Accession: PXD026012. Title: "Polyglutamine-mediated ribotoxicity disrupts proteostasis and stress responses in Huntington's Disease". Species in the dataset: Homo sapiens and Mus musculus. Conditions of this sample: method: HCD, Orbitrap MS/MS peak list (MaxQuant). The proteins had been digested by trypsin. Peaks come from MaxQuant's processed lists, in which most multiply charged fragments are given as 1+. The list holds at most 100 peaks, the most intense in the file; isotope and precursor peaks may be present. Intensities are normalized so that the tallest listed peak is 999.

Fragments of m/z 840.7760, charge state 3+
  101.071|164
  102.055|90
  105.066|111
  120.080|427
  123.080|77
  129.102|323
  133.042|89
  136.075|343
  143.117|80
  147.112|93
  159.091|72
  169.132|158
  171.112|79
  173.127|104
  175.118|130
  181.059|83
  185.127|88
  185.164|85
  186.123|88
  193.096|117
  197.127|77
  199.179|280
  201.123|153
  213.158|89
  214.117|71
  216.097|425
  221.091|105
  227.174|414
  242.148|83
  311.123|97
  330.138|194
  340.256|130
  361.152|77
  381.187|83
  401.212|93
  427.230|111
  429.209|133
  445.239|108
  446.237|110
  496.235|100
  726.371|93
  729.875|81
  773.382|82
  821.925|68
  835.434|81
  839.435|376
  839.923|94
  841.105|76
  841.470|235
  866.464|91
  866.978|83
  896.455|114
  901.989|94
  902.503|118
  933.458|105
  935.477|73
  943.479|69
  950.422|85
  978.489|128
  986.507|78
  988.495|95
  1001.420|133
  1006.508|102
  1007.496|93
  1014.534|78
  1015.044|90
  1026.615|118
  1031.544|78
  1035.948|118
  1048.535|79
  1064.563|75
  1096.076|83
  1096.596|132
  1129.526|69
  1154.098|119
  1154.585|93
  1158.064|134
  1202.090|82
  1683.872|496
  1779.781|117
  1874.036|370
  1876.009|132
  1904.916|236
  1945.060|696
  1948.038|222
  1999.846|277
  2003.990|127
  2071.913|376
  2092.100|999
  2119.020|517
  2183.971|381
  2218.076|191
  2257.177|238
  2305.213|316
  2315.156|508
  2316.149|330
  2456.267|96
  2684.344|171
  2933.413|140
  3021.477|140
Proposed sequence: SQNVM[Oxidation]AAASIANIVKSSFGPVGLDK (confidence 90%)
Mods: oxidation on M5
Elemental formula: C109H182N30O36S
Error: +0.3 ppm
Explained intensity: 29%
Backbone bonds with an ion: 8 of 24
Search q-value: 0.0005
Protein: T-complex protein 1 subunit alpha (Tcp1, P11983)
Position in protein: 19-43
Species: Mus musculus
Precursor neutral mass: 2519.306 Da
Identified fragments: Imm-Q = 101.071, Imm-F = 120.080, y(1)-H2O = 129.102, y(1) = 147.112, internal-AAA = 214.117, b(2) = 216.097, b(3) = 330.138, internal-NVM[Oxidation] = 361.152, a(4) = 401.212, b(4) = 429.209, y(18) 2+ = 901.989, b(20)-H2O 2+ = 986.507, y(10)-H2O = 988.495, y(10) = 1006.508, y(22) 2+ = 1096.076, y(19) = 1874.036, y(20) = 1945.060, y(21) = 2092.100, y(23) = 2305.213